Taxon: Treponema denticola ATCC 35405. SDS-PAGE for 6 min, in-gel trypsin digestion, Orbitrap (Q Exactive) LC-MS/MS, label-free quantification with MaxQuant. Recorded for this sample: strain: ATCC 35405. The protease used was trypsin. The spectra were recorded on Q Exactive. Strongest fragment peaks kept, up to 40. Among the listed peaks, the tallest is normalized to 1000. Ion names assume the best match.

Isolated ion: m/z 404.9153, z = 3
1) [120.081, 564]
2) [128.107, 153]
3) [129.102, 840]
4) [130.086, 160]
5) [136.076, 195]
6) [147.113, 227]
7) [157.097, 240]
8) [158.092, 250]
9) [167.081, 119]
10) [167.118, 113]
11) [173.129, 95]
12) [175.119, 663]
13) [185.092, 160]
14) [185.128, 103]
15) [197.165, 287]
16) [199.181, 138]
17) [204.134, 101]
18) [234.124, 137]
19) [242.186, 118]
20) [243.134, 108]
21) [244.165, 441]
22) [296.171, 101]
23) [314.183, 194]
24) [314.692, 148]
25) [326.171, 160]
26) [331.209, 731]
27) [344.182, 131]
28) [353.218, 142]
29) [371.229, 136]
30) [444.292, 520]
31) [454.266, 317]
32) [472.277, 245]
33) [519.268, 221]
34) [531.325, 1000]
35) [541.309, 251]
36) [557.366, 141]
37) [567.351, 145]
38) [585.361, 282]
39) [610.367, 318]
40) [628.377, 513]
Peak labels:
129.102  int. GV-28
157.097  int. GV
158.092  y1-17
167.081  int. PS-18
175.119  y1
185.092  int. PS
242.186  b2
243.134  int. LE
314.183  y3-17
314.692  y6^2
326.171  int. LET-18
331.209  y3
344.182  int. LET
353.218  b3-18
371.229  b3
444.292  y4
454.266  b4-18
472.277  b4
531.325  y5
557.366  a5
567.351  b5-18
585.361  b5
610.367  y6-18
628.377  y6
Top candidate: KLETLPSLGVR
Conf.: 99%
Modified residues: none | Molecular formula: C54H97N15O16 | Share of listed intensity explained: 70% | Backbone bonds with an ion: 8 of 10 | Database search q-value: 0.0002 | Stretches of unproven order: K1-L2, G9-V10